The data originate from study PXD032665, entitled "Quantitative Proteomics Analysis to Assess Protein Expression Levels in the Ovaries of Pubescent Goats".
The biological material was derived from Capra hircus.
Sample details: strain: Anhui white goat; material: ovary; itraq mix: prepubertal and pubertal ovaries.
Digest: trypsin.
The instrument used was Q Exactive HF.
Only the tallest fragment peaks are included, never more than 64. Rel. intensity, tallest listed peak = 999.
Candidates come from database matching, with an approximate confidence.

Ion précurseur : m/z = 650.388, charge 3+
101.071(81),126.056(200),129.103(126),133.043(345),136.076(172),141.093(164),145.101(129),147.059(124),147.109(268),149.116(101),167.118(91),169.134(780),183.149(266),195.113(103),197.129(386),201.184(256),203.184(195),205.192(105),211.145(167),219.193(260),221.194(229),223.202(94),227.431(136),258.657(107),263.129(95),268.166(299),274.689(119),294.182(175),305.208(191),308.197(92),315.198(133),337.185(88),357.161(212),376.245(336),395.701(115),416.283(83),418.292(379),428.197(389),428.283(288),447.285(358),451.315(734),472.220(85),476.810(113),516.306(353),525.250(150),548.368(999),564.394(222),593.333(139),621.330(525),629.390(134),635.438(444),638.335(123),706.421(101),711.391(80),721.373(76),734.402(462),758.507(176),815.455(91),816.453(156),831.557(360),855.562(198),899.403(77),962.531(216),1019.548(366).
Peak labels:
451.315	y1 +K[iTRAQ8plex]
564.394	y2 +L
635.438	y3 +A
831.557	y5 +PV
416.283	y5(2+)
376.245	b1 +[iTRAQ8plex]-A
447.285	b2 +A
621.330	b3 +C[Propionamide]
962.531	b6 +LLD
1019.548	b7 +G
593.333	a3
268.166	internal PVA
Rank 1: [iTRAQ8plex]-AAC[Propionamide]LLDGVPVALK[iTRAQ8plex], probability 0.90
Chemical formula: C74[13C]14H153N21[15N]2O23S
Calculated mass: 1948.1641 Da
Share of listed intensity explained: 28%
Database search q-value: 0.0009
Source protein: NEK6-subfamily protein kinase (NEK7, A0A452ENX3)
Organism: Capra hircus
Order taken from the database: L4-D6, P9-V10